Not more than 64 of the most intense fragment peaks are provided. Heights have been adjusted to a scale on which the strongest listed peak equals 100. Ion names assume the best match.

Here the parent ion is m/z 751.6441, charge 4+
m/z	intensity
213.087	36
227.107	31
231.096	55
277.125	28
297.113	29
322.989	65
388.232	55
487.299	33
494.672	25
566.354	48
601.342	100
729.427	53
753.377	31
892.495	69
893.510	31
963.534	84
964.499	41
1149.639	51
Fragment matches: 388.232 is y4 | 487.299 is y5 +V | 601.342 is y6 +N | 729.427 is y7 +K | 892.495 is y8 +Y | 963.534 is y9 +A | 1149.639 is y11 +SV | 213.087 is internal TE-H2O | 231.096 is internal TE
Peptide: AVTEQGAELSNEERNLLSVAYKNVVGGR
Confidence: very likely, 90%
Close rivals: none close
Mods: none; Formula: C127H211N39O45; Calculated mass: 3002.5421 Da; Protein match: 14-3-3 protein theta (Ywhaq, P68254); Location: 28-55; Taxon: Mus musculus; Precursor neutral mass: 3002.547 Da; Residues whose order the peaks leave open: A1-L17, S18-V19, V25-R28

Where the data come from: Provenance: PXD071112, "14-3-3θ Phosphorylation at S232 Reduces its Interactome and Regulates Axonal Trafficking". Species of origin: Mus musculus. Sample conditions: material: cerebral cortex; genotype: 14-3-3θ S232A knock-in; sex: female; time: 3 months of age; extract: anti-14-3-3θ immunoprecipitation. Cleavage enzyme: trypsin. Instrument: LTQ Orbitrap Velos, HCD.